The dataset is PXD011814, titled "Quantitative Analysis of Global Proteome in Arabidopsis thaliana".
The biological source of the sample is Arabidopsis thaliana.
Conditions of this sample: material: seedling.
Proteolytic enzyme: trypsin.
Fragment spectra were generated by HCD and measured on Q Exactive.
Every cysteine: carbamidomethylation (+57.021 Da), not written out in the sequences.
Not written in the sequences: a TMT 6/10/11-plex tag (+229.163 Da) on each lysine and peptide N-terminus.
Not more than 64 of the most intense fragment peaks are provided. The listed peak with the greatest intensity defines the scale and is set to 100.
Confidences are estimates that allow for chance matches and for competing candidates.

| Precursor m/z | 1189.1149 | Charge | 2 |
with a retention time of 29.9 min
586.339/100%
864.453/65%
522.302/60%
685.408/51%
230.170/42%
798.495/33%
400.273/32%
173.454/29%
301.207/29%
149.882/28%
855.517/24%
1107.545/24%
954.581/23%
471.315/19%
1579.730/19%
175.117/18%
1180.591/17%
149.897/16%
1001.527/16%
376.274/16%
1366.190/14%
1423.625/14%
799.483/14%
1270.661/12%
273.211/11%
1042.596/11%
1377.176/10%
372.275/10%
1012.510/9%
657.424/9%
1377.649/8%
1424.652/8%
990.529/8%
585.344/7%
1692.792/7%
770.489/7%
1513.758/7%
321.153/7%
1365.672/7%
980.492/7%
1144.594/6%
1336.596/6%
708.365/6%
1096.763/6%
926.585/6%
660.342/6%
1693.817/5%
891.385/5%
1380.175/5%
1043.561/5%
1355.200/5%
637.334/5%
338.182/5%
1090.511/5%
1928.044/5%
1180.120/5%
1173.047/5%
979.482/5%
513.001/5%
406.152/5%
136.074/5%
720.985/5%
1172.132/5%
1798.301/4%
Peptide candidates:
  AVADVIGVSNDQDGVADAIYR (0.99)
Modifications: only the fixed ones | Chemical formula: C99[13C]4H166N27[15N]O36 | Calculated monoisotopic mass: 2376.2124 Da | Mass error: +1.2 ppm | Explained intensity: 70% | Backbone bonds with an ion: 17 of 20 | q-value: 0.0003
Assigned peaks:
* 586.34 = b4
* 864.45 = y8
* 522.30 = y4
* 685.41 = b5
* 230.17 = whole tag
* 798.50 = b6
* 400.27 = b2
* 301.21 = b1
* 855.52 = b7
* 1107.55 = y10
* 954.58 = b8
* 471.32 = b3
* 1579.73 = y15
* 175.12 = y1
* 1180.59 = prec-NH3 2+
* 1423.63 = y13
* 1270.66 = b11
* 273.21 = a1
* 372.28 = a2
* 1692.79 = y16
* 1513.76 = b13
* 321.15 = y2-NH3
* 980.49 = y19-H2O 2+
* 1336.60 = y12
* 708.37 = y6
* 926.59 = a8
* 637.33 = y5
* 338.18 = y2
* 1090.51 = y10-NH3
* 1180.12 = prec-H2O 2+
* 979.48 = y9
* 136.07 = imm Y